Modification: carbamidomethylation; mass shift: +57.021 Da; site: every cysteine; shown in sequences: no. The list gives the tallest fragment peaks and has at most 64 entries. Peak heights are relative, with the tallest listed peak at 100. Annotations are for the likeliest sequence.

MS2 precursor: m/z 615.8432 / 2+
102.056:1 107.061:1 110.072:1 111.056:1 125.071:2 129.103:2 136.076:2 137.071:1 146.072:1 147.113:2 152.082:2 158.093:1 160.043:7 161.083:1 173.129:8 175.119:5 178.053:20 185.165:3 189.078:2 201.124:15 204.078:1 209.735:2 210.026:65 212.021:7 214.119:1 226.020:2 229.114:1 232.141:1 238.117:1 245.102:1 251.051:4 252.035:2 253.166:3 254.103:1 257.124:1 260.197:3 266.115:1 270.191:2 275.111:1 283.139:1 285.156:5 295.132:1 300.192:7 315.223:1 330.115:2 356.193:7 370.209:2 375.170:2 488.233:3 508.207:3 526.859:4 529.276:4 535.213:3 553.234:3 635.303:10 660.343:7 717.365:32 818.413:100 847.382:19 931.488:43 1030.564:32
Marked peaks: y(1) 175.119, y(2) 232.141, y(7) 660.343, y(8) 717.365, y(9) 818.413, y(11) 1030.564, b(2) 201.124, b(3) 300.192, y(1)-NH3 158.093, a(2) 173.129, GVG internal 214.119, QGV internal 285.156
Candidate: TVVITGGSQGVGR
Probability correct: 99%
Mods: none; Chemical formula: C51H91N17O18; Monoisotopic mass: 1229.6728 Da; Precursor error: -0.8 ppm; Cleavages seen: 7 of 12

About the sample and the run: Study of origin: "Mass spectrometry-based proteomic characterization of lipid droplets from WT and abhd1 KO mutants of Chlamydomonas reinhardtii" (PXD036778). The sample comes from Chlamydomonas reinhardtii. Proteins were cut into peptides with trypsin. Note that the instrument was Q Exactive HF.